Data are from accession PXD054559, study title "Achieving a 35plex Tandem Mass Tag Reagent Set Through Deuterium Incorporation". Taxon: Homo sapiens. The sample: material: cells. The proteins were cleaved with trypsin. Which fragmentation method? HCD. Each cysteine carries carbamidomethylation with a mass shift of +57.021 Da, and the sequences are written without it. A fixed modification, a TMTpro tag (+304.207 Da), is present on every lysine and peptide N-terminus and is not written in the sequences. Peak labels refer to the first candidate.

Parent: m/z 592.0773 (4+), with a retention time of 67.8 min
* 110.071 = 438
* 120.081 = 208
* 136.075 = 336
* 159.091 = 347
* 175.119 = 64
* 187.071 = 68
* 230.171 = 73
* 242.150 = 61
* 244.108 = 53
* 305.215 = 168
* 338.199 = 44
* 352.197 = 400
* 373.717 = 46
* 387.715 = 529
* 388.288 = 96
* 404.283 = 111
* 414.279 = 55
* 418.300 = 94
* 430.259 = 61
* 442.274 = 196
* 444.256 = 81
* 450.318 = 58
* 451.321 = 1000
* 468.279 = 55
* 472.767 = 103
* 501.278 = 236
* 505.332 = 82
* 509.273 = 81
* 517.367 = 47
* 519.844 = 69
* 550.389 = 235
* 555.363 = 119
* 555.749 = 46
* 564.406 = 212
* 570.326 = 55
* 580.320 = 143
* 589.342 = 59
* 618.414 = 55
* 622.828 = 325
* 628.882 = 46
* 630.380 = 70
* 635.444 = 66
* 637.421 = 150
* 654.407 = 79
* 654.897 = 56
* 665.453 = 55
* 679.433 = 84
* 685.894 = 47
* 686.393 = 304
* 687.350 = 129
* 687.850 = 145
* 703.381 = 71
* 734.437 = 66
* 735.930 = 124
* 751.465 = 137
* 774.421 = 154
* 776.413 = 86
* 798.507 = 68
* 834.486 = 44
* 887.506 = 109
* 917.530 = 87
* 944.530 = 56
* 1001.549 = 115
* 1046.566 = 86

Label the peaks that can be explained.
{"110.07": "H immonium", "120.08": "F immonium", "159.09": "W immonium", "187.07": "internal GE", "242.15": "internal LQ", "244.11": "internal GW", "305.22": "intact tag", "352.20": "b3^2", "387.72": "b4^2", "414.28": "a1", "442.27": "b1", "444.26": "b5^2", "451.32": "y1", "472.77": "b6^2", "501.28": "b7^2", "550.39": "y2", "589.34": "b2", "622.83": "b9^2", "637.42": "y3", "687.35": "b10^2", "687.85": "b10^2 iso1", "703.38": "b3", "734.44": "y4-NH3", "751.47": "y4", "774.42": "b4", "887.51": "b5", "944.53": "b6", "1001.55": "b7"}

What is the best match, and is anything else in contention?
HFNALGGWGELQNSVK
Confidence: confident

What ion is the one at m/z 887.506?
The m/z 887.506 peak is b5, meaning the first 5 residues (HFNAL), charge 1+.

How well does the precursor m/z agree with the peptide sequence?
m/z (calc) = 592.0782; error = -1.5 ppm.

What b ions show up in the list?
b1, b2, b3, b4, b5, b6, b7, b9 and b10.

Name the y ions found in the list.
y1, y2, y3 and y4.